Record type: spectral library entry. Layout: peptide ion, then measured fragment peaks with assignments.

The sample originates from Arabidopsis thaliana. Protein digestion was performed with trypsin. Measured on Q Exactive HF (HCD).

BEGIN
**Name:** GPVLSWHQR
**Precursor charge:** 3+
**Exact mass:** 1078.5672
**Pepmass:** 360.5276
# Peak m/z,Abundance,annotation
110.071,19,imm H
112.087,3,imm R-NH3
115.050,3,
127.086,100,a2
128.071,4,
130.065,6,
132.080,6,
155.081,59,b2
155.117,2,
158.093,2,y1-NH3
159.091,33,imm W
169.133,29,int(PV-CO)
170.059,2,
173.128,10,int(LS-CO)
175.118,26,y1
185.164,45,int(VL-CO)
187.086,4,
197.128,10,int(PV)
201.123,7,int(LS)
213.159,15,int(VL)
220.621,24,y3(2+)
222.102,3,
226.154,5,a3
246.123,13,int(SW-CO)
254.149,5,b3
264.109,2,
266.124,5,int(HQ)
268.139,2,
274.118,6,int(SW)
285.167,2,y2-H2O
286.149,8,y2-NH3
296.148,3,int(WH-CO)
300.191,3,int(VLS)
303.176,36,y2
305.147,14,y4-NH3(2+)
313.660,17,y4(2+)
317.171,2,
324.143,4,int(WH)
341.521,9,y8(3+)
342.017,3,
343.014,2,
348.172,4,y5-H2O(2+)
348.668,3,
357.176,32,y5(2+)
362.166,4,
393.166,2,int(SWH-H2O)
404.713,3,y6-H2O(2+)
405.204,5,y6-NH3(2+)
411.176,7,int(SWH)
413.718,25,y6(2+)
423.209,9,y3-NH3
440.235,64,y3
463.253,7,y7(2+)
496.265,3,
539.232,2,int(SWHQ)
609.287,2,y4-NH3
626.314,29,y4
695.334,4,y5-H2O
696.322,8,y5-NH3
713.345,89,y5
723.331,3,
809.407,2,y6-NH3
826.430,15,y6
836.416,3,
END
Confidence: 0.99